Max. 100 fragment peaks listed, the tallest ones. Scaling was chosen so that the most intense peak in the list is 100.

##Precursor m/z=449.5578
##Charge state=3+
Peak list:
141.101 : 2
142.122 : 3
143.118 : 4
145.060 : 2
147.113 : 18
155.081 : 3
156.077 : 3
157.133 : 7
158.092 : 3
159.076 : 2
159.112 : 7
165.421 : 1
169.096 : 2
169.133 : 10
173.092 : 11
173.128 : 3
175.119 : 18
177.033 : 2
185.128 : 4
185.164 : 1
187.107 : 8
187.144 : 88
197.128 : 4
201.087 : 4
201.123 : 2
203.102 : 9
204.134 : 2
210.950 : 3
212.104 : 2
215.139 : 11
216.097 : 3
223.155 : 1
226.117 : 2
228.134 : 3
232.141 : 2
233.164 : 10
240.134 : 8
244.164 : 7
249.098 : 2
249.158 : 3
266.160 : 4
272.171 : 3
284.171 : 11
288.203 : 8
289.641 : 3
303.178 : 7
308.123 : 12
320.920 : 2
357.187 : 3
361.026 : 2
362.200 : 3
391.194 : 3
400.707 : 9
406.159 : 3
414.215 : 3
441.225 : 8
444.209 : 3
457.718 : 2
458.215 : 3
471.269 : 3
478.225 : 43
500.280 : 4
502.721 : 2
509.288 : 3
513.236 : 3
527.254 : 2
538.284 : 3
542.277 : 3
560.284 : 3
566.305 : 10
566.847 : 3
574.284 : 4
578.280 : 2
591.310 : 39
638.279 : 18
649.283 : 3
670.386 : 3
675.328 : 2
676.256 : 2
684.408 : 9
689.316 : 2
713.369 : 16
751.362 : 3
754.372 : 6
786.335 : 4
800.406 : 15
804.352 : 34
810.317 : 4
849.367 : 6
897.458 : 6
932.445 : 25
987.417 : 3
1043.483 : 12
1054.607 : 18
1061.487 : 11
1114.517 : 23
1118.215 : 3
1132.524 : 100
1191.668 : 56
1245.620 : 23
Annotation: 147.113 (y1), 157.133 (int(LA-CO)), 173.092 (int(AE-CO)), 185.128 (int(LA)), 187.144 (a2), 197.128 (b2-H2O), 201.087 (int(AE)), 215.139 (b2), 266.160 (y2-H2O), 284.171 (y2), 406.159 (int(EFE)), 444.209 (int(AEKD)), 457.718 (y7-H2O 2+), 458.215 (y7-NH3 2+), 542.277 (y4-H2O), 560.284 (y4), 786.335 (y6-H2O), 804.352 (y6), 932.445 (y7), 1043.483 (y8-H2O), 1061.487 (y8), 1114.517 (y9-H2O), 1132.524 (y9), 1245.620 (y10)
Best match: TLAEKDEFEHK
Match confidence: high
Calculated monoisotopic mass: 1345.6514 Da
Mass error: +0.1 ppm
Matched intensity: 45%
Backbone bonds with an ion: 8 of 10
Organism: Homo sapiens
Measured neutral mass: 1345.652 Da

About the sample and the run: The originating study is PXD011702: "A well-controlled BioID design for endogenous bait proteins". The sample derives from Homo sapiens. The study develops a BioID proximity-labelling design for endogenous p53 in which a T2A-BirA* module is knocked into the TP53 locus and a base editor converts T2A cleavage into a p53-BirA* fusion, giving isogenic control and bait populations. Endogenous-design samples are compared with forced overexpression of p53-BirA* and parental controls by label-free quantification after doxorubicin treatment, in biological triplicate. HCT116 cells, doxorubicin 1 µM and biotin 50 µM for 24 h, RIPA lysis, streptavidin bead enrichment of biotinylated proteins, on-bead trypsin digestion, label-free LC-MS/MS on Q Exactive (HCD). Experimental condition: strain: HCT116; material: cells; treatment: doxorubicin and biotin; dose: doxorubicin 1 µM; biotin 50 µM; time: 24 h; medium: McCoy's 5A with dialyzed FBS; extract: streptavidin enrichment of biotinylated proteins. Proteins were proteolysed with trypsin. Source instrument: Q Exactive. Fragment m/z values are singly charged equivalents where a charge could be assigned, and as recorded otherwise.